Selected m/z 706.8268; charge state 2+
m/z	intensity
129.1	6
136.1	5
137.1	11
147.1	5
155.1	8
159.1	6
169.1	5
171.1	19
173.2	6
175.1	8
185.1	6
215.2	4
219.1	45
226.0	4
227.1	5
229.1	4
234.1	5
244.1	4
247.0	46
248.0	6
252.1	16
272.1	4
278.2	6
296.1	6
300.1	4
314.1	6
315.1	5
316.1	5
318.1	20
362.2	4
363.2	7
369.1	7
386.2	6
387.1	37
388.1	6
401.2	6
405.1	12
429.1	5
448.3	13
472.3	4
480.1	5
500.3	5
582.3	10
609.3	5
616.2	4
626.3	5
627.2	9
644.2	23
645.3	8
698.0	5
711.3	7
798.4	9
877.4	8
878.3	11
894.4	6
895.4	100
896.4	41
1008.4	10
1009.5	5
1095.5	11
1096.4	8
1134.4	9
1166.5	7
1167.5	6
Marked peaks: 155.1 y1 +K[+8.0142] | 252.1 y2 +P | 582.3 y5 +SNE | 711.3 y6 +E | 798.4 y7 +S | 895.4 y8 +P | 448.3 y8^2 | 1008.4 y9 +L | 1095.5 y10 +S | 1166.5 y11 +A | 247.0 b2 +DM | 318.1 b3 +A | 405.1 b4 +S | 137.1 y1-18 | 234.1 y2-18 | 363.2 y3-18 | 877.4 y8-18 | 878.3 y8-17 | 229.1 b2-18 | 300.1 b3-18 | 387.1 b4-18 | 500.3 b5-18 | 219.1 a2 | 896.4 y8 M+1 | 1009.5 y9 M+1 | 1096.4 y10 M+1 | 1167.5 y11 M+1
Peptide candidates:
1) DMASLPSESNEPK[+8.0142] (very strong, 99%)
Modified residues: a heavy SILAC label on K13
Chemical formula: C51[13C]6H93N13[15N]2O24S
Calculated monoisotopic mass: 1411.6381 Da
Bond coverage: 9 of 12
Protein: SEC23-interacting protein (SEC23IP, Q9Y6Y8)
Taxon: Homo sapiens
Measured neutral mass: 1411.639 Da
Order not shown by the fragments: D1-M2, S9-E11

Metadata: Species sampled: Homo sapiens. Instrument of acquisition: Orbitrap Fusion. Fragment tolerance: 0.5 m/z.